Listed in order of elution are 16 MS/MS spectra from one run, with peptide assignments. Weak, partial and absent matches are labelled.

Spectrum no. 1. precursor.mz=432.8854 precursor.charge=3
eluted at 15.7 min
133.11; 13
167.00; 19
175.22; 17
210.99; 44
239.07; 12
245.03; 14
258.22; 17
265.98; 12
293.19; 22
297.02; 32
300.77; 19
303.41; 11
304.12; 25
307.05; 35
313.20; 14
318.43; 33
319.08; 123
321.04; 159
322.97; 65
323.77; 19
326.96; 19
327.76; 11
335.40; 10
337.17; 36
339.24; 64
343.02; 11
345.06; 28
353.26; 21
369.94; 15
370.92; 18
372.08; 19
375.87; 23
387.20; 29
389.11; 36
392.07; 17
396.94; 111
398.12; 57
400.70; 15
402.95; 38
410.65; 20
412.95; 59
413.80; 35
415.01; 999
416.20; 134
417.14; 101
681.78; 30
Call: unassigned

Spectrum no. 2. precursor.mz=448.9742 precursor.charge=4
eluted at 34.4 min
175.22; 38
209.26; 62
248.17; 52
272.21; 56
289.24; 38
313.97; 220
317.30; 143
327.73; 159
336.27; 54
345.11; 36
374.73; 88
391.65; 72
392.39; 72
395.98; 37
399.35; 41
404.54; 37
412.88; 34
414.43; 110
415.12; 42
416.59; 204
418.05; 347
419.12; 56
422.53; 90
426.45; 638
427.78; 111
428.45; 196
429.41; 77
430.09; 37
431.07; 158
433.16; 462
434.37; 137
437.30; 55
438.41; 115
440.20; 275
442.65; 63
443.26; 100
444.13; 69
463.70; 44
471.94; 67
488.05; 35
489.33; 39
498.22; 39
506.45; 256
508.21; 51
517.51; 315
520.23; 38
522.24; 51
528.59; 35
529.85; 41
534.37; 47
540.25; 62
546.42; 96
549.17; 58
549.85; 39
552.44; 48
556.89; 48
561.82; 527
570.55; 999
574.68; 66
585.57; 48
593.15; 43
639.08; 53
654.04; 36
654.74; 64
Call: [+229.1629]-SEAHQC[+57.0215]PYYRPR
Confidence: highly likely, 90%
Alternative assignments: -
Modifications: a TMT 6/10/11-plex tag on the N-terminus and carbamidomethylation on C6; Formula: C75[13C]4H118N23[15N]O22S; Intensity explained: 37%; Organism: Paratrimastix pyriformis; Order not fixed by the main ion series: E2-A3, P7-Y9
Assigned peaks:
570.55  y8++
426.45  y6++
517.51  b3
506.45  y7++
428.45  y3
327.73  b4++
317.30  b1
429.41  y3 iso1
272.21  y2
175.22  y1

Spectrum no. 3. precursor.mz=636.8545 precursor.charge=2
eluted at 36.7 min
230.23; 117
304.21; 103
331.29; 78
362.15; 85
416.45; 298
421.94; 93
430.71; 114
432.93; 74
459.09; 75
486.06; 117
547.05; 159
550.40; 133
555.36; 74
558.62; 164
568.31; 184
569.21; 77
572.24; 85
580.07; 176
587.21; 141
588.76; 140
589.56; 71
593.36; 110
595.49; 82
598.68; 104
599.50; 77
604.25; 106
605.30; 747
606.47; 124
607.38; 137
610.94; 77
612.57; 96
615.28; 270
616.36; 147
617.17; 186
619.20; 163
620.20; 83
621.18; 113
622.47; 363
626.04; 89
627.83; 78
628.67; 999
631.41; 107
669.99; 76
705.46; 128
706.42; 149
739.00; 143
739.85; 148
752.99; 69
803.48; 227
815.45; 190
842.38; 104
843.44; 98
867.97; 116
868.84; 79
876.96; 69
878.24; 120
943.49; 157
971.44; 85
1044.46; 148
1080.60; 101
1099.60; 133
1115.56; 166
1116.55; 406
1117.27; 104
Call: [+229.1629]-TQFVHQQR
Confidence: about even, 60%
Alternative assignments: -
Assigned peaks:
628.67  precursor-NH3++
568.31  y4
705.46  b4
842.38  b5
1080.60  b7-H2O
627.83  precursor-H2O++
331.29  b1
569.21  y4 iso1
459.09  b2

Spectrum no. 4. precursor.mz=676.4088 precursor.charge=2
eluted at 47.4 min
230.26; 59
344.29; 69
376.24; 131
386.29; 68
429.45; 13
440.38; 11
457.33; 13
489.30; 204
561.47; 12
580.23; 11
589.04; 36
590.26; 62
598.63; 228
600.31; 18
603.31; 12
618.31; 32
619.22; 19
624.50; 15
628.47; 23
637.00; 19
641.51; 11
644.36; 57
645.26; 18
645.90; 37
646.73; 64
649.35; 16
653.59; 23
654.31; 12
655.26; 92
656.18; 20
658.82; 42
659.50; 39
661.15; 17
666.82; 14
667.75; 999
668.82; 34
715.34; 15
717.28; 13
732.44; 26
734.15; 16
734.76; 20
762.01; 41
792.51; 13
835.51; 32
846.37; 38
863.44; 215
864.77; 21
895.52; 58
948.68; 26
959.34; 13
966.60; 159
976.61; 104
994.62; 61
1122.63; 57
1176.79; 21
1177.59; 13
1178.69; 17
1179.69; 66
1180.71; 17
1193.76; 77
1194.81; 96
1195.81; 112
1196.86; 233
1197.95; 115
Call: [+229.1629]-RAYNEIK[+229.1629]
Confidence: highly likely, 95%
Alternative assignments: -
Modifications: a TMT 6/10/11-plex tag on the N-terminus and a TMT 6/10/11-plex tag on K7; Formula: C55[13C]8H104N14[15N]2O16; Intensity explained: 49%; Organism: Paratrimastix pyriformis; Order not fixed by the main ion series: none
Assigned peaks:
667.75  precursor-H2O++
863.44  b5
489.30  y2
966.60  y6
376.24  y1
976.61  b6
386.29  b1
895.52  y5
846.37  b5-NH3
618.31  y3
835.51  a5
732.44  y4

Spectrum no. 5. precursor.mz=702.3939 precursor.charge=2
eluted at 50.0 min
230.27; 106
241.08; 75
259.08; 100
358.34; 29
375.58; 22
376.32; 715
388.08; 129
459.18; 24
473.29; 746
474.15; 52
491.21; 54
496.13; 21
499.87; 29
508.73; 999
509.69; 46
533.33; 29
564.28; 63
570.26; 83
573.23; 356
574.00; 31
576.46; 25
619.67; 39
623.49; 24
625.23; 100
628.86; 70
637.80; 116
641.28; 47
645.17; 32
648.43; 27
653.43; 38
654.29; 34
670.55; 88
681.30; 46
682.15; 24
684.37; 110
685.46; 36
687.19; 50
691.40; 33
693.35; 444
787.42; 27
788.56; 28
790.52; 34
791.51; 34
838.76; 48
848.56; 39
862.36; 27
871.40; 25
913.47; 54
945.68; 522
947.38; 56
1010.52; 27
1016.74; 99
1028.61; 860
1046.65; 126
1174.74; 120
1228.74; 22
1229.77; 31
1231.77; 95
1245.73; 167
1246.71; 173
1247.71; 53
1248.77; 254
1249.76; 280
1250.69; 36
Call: [+42.0106]-SEEAPK[+229.1629]DK[+229.1629]
Confidence: almost certain, 98%
Alternative assignments: -
Modifications: acetylation on the N-terminus, a TMT 6/10/11-plex tag on K6 and a TMT 6/10/11-plex tag on K8; Formula: C55[13C]8H104N12[15N]2O21; Intensity explained: 65%; Organism: Paratrimastix pyriformis; Order not fixed by the main ion series: none
Assigned peaks:
508.73  y5++
1028.61  b7
473.29  y4++
376.32  y1
945.68  y4
693.35  precursor-H2O++
573.23  y6++
388.08  b3
637.80  y7++
259.08  b2
1016.74  y5
241.08  b2-H2O
491.21  y2
913.47  b6
848.56  y3
358.34  y1-H2O
1010.52  b7-H2O
459.18  b4

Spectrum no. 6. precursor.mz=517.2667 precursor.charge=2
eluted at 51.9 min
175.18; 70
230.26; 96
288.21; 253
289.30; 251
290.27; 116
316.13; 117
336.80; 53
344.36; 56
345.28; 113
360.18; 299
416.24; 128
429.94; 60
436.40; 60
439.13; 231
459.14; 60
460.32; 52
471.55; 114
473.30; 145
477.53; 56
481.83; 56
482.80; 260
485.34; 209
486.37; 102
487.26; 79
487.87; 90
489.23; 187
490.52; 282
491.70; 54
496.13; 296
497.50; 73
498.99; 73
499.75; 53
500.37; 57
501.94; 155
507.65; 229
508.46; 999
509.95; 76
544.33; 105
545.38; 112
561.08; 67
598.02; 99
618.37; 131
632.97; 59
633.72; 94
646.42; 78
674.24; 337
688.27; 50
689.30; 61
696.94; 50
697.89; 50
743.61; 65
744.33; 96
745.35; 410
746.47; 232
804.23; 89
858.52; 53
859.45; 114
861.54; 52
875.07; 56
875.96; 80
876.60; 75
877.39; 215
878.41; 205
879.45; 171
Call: [+229.1629]-WEEAGGR
Confidence: more likely than not, 65%
Alternative assignments: -
Assigned peaks:
508.46  precursor-H2O++
745.35  b4
674.24  b3
360.18  y4
746.47  b4 iso1
489.23  y5
618.37  y6
416.24  b1
859.45  b6
545.38  b2
646.42  a3
175.18  y1

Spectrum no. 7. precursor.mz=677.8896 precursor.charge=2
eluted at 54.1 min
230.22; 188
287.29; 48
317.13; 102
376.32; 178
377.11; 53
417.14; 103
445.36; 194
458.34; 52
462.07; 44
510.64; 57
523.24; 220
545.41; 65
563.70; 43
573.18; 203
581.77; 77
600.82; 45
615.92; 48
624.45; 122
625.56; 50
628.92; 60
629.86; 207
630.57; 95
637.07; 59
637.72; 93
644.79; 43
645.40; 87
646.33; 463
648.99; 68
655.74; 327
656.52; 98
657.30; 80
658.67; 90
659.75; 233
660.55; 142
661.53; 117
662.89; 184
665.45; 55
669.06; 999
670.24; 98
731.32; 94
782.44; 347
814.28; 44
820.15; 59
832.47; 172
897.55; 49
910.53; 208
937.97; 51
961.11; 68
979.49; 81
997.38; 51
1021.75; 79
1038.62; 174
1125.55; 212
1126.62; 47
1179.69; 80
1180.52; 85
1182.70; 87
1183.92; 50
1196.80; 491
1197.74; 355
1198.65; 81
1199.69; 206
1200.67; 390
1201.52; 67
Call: [+229.1629]-SQQTGTFK[+229.1629]
Confidence: highly likely, 85%
Alternative assignments: -
Modifications: a TMT 6/10/11-plex tag on the N-terminus and a TMT 6/10/11-plex tag on K8; Formula: C54[13C]8H101N13[15N]2O18; Intensity explained: 34%; Organism: Paratrimastix pyriformis; Order not fixed by the main ion series: T4-G5
Assigned peaks:
669.06  precursor-H2O++
782.44  y5
523.24  y2
910.53  y6
445.36  b2
376.32  y1
1038.62  y7
832.47  b6
624.45  y3
417.14  a2
317.13  b1
731.32  b5
979.49  b7
545.41  a3
625.56  y3 iso1

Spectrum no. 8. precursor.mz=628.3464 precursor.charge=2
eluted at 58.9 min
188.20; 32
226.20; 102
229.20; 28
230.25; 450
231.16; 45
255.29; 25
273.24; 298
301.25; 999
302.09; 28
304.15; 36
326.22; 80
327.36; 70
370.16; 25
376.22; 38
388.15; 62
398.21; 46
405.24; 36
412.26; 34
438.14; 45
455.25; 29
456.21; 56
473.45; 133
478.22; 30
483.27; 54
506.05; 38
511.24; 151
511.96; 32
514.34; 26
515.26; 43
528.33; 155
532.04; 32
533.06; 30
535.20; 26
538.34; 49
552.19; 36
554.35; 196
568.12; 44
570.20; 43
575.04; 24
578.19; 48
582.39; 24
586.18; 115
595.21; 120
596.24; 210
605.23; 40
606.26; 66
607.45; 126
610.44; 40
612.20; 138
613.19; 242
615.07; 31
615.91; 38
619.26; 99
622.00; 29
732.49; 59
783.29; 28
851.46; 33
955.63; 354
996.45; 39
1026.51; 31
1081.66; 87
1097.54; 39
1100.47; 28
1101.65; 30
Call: [+229.1629]-APLDPQTER
Confidence: highly likely, 90%
Alternative assignments: -
Modifications: a TMT 6/10/11-plex tag on the N-terminus; Formula: C51[13C]4H91N14[15N]O18; Intensity explained: 40%; Organism: Paratrimastix pyriformis; Order not fixed by the main ion series: D4-Q6
Assigned peaks:
301.25  b1
955.63  y8
273.24  a1
511.24  b3
619.26  precursor-H2O++
1081.66  b8
388.15  y3-NH3
483.27  a3
398.21  b2
515.26  y4-H2O
405.24  y3
304.15  y2
851.46  b6

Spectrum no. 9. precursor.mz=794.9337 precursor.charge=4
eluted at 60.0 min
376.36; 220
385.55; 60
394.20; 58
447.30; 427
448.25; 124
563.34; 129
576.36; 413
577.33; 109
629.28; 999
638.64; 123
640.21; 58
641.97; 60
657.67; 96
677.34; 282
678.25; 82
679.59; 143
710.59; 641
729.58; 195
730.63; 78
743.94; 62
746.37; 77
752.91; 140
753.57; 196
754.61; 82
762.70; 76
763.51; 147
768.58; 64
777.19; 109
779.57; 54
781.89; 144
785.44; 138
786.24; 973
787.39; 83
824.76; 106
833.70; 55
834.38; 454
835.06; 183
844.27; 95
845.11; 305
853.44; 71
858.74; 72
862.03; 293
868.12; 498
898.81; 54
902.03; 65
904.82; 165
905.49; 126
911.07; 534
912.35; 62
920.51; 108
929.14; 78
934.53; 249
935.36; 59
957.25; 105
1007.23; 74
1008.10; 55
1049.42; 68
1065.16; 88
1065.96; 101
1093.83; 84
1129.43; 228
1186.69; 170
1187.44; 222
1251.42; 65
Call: [+229.1629]-K[+229.1629]EEVK[+229.1629]EEQPQTDGADQTEAK[+229.1629]
Confidence: almost certain, 98%
Alternative assignments: -
Modifications: a TMT 6/10/11-plex tag on the N-terminus, a TMT 6/10/11-plex tag on K1, a TMT 6/10/11-plex tag on K5 and a TMT 6/10/11-plex tag on K20; Formula: C124[13C]16H230N30[15N]4O48; Intensity explained: 45%; Organism: Paratrimastix pyriformis; Order not fixed by the main ion series: K1-Q10, T11-D12
Assigned peaks:
710.59  b12+++
911.07  b18+++
868.12  b17+++
834.38  b16+++
447.30  y2
576.36  y3
677.34  y4
934.53  b19+++
1129.43  b14++
376.36  y1
729.58  b13+++
1186.69  b15++
448.25  y2 iso1
638.64  b10+++
577.33  y3 iso1
920.51  y6
957.25  b10++
1065.16  b12++
1093.83  b13++
678.25  y4 iso1

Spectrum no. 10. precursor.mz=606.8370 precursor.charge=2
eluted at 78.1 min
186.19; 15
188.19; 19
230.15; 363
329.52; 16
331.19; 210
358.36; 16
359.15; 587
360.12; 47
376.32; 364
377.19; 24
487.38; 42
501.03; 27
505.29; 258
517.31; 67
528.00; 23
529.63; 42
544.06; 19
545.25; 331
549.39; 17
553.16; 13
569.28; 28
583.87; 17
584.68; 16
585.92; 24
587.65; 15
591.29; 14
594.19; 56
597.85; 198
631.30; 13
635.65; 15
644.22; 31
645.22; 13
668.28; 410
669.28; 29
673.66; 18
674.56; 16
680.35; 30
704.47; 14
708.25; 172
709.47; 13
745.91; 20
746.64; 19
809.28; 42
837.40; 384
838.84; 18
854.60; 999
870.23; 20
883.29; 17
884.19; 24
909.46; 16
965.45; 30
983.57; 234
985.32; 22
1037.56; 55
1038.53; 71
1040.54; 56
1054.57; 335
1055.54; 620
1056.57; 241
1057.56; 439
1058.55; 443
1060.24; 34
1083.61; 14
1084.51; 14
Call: not identified

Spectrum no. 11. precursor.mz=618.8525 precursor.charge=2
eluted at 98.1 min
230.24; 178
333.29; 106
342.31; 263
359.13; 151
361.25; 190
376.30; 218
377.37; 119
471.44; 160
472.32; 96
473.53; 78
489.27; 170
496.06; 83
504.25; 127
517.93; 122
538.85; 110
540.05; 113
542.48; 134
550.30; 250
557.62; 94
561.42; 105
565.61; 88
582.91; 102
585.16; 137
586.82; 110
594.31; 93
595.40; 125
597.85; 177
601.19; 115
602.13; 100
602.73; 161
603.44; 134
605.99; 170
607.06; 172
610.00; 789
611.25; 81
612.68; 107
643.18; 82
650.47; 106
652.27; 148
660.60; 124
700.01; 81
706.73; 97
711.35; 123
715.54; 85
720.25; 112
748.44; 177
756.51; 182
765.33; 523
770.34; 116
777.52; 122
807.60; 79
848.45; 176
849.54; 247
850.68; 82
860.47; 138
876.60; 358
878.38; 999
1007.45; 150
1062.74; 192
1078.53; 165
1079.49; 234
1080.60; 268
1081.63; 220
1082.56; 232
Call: [+229.1629]-MQYLLPSR
Confidence: highly likely, 90%
Alternative assignments: -
Modifications: a TMT 6/10/11-plex tag on the N-terminus; Formula: C53[13C]4H94N13[15N]O14S; Intensity explained: 35%; Organism: Paratrimastix pyriformis; Order not fixed by the main ion series: P6-S7
Assigned peaks:
878.38  b5
610.00  precursor-H2O++
765.33  b4
876.60  y7
1062.74  b7
361.25  b1
748.44  y6
489.27  b2
359.13  y3
652.27  b3
860.47  b5-H2O
333.29  a1

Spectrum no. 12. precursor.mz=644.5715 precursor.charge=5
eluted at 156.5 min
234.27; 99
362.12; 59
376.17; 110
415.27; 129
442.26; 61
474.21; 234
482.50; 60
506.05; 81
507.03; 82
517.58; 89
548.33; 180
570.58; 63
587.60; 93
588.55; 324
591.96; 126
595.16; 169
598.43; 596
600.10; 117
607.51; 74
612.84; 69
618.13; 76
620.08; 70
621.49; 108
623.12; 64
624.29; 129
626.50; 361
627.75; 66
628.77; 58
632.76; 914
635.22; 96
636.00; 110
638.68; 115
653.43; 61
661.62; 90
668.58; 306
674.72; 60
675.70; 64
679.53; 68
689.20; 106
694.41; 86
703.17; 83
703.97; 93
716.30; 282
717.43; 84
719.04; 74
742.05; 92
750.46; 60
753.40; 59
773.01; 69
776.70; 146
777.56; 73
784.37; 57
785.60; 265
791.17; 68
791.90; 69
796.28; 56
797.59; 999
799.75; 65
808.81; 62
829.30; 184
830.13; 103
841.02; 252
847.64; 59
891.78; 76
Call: unidentified

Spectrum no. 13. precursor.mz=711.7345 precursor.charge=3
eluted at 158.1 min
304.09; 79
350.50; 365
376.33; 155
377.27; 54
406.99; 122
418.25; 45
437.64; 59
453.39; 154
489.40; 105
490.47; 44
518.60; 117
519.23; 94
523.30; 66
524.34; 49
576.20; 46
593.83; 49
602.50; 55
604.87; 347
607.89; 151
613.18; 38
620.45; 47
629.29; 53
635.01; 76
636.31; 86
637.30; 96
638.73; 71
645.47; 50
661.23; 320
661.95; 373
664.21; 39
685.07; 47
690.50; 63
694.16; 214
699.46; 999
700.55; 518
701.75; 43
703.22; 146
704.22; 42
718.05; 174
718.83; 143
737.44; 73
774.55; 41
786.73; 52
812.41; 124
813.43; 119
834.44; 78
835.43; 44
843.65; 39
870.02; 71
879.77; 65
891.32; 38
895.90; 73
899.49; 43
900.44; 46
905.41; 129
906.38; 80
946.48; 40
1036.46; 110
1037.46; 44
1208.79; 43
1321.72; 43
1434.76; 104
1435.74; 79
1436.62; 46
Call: unidentified

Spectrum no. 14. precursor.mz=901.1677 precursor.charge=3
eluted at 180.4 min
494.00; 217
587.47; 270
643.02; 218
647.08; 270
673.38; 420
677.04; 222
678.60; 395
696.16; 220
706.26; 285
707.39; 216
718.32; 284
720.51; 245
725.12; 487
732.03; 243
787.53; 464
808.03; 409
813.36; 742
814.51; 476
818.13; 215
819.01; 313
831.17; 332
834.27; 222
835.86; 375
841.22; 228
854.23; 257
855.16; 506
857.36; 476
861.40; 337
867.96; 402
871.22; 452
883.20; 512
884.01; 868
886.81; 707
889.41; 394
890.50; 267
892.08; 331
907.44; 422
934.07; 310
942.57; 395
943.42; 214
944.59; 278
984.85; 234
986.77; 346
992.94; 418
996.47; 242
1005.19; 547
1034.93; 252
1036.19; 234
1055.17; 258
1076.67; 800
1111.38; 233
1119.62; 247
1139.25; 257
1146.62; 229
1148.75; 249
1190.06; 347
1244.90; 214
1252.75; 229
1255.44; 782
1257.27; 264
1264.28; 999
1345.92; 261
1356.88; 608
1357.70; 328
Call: [+229.1629]-TIVISAFDPATPDDVLVDITTLR
Confidence: highly likely, 90%
Alternative assignments: -
Modifications: a TMT 6/10/11-plex tag on the N-terminus; Formula: C119[13C]4H202N27[15N]O39; Intensity explained: 31%; Organism: Paratrimastix pyriformis; Order not fixed by the main ion series: T1-A6, P9-A10, P12-V15, L16-V17, D18-L22
Assigned peaks:
1264.28  b22++
1076.67  b8
1255.44  b22-H2O++
813.36  y15++
886.81  b15++
1356.88  y12
871.22  y16++
673.38  b11++
992.94  b17++
1357.70  y12 iso1
718.32  y6
944.59  y17++
1345.92  b11
1244.90  b10

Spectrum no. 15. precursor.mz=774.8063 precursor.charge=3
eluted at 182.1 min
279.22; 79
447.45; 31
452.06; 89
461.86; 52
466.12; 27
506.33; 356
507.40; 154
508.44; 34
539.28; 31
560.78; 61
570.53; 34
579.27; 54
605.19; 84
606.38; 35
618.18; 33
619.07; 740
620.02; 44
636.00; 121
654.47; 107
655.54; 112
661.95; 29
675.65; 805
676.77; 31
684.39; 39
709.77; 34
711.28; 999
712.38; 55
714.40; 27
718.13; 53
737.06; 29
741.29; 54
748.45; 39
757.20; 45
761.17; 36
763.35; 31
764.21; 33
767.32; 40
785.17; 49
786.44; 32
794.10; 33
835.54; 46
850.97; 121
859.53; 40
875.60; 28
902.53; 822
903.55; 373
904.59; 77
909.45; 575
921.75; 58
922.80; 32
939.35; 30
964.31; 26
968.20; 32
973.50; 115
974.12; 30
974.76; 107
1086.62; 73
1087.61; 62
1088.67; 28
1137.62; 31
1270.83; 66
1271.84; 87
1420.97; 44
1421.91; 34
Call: [+229.1629]-IVVLPGLSEVLAPSLVPSFR
Confidence: almost certain, 99%
Alternative assignments: -
Modifications: a TMT 6/10/11-plex tag on the N-terminus; Formula: C107[13C]4H185N24[15N]O28; Intensity explained: 75%; Organism: Paratrimastix pyriformis; Order not fixed by the main ion series: I1-L4, G6-L7, S8-E9, P13-L15, P17-R20
Assigned peaks:
711.28  b12++
902.53  y8
675.65  b11++
619.07  b10++
909.45  b16++
903.55  y8 iso1
506.33  y4
507.40  y4 iso1
850.97  b15-H2O++ or b15-NH3++
973.50  y9
654.47  b4
452.06  y8++
605.19  y5
1086.62  y10
1087.61  y10 iso1
921.75  b7
1420.97  b12
859.53  b15++
606.38  y5 iso1
1421.91  b12 iso1
794.10  b14-H2O++
922.80  b7 iso1
786.44  y15++
1137.62  b9

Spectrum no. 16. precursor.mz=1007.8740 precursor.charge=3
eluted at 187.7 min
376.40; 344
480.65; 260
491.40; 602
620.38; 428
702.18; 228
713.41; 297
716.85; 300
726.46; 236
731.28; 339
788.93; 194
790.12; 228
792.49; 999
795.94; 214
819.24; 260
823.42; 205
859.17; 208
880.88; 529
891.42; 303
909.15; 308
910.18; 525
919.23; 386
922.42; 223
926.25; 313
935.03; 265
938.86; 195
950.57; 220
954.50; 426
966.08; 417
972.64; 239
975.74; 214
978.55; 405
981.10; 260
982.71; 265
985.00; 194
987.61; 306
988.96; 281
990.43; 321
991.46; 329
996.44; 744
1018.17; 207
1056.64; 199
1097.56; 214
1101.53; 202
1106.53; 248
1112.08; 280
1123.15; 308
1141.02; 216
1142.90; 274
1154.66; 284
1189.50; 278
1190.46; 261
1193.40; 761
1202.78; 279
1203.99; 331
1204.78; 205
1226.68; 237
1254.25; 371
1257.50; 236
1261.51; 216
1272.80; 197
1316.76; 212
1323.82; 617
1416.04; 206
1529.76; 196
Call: [+229.1629]-GTPQIEVTFEVDTNGILSVTAEDK[+229.1629]
Confidence: almost certain, 99%
Alternative assignments: -
Modifications: a TMT 6/10/11-plex tag on the N-terminus and a TMT 6/10/11-plex tag on K24; Formula: C127[13C]8H219N29[15N]2O46; Intensity explained: 29%; Organism: Paratrimastix pyriformis; Order not fixed by the main ion series: G1-I5, E6-V7, T8-F9, E10-N14, G15-I16, T20-A21
Assigned peaks:
792.49  y5
1323.82  b23++
491.40  y2
880.88  b14++
620.38  y3
954.50  b7
966.08  b16++
978.55  y7
376.40  y1
891.42  y6
1202.78  b9
726.46  b5
1261.51  y10

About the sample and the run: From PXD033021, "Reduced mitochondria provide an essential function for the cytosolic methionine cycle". Species: Paratrimastix pyriformis. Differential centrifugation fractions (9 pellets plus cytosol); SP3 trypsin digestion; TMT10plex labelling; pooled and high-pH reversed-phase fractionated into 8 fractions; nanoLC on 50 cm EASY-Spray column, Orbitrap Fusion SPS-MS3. Recorded for this sample: material: cells; tmt channels: differential centrifugation subcellular fractions (LOPIT). Proteolysis was carried out with trypsin. Instrument: Orbitrap Fusion; fragmentation: CID. The fragment scans are low resolution (about ±0.5 m/z).